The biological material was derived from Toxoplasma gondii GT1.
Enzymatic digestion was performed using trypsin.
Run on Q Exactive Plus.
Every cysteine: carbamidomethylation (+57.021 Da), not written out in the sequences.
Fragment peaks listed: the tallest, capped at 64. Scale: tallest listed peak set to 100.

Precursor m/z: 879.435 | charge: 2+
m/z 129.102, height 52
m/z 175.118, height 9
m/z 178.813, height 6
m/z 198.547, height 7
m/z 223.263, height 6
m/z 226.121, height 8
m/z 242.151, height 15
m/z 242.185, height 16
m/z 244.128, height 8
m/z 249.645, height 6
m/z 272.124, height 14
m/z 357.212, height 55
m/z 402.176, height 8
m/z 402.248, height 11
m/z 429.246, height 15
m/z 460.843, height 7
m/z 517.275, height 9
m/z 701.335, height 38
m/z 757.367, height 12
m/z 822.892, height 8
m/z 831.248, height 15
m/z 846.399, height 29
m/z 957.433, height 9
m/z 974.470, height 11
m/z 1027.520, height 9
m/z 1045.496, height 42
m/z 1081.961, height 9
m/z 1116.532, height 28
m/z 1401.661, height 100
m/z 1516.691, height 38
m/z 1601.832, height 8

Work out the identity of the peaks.
175.118 is y1+, 402.248 is y3+, 517.275 is y4+, 846.399 is y7+, 974.470 is y8+, 1045.496 is y9+, 1116.532 is y10+, 1401.661 is y13+, 701.335 is y13++, 1516.691 is y14+, 822.892 is y15++, 242.185 is b2+, 357.212 is b3+, 957.433 is y8-NH3+, 244.128 is KD internal

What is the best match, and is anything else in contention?
LKDPSTAAQAEEDVQR (near certain)

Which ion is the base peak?
The identity of the m/z 1401.661 peak is y13+: the last 13 residues (PSTAAQAEEDVQR), charge 1+.

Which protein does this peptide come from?
Lysine decarboxylase family protein (TGGT1_236570, S7W5X6), residues 118 to 133.

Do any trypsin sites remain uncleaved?
The peptide has 1, after K2.

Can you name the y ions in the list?
y1, y3, y4, y7, y8, y9, y10, y13, y14 and y15.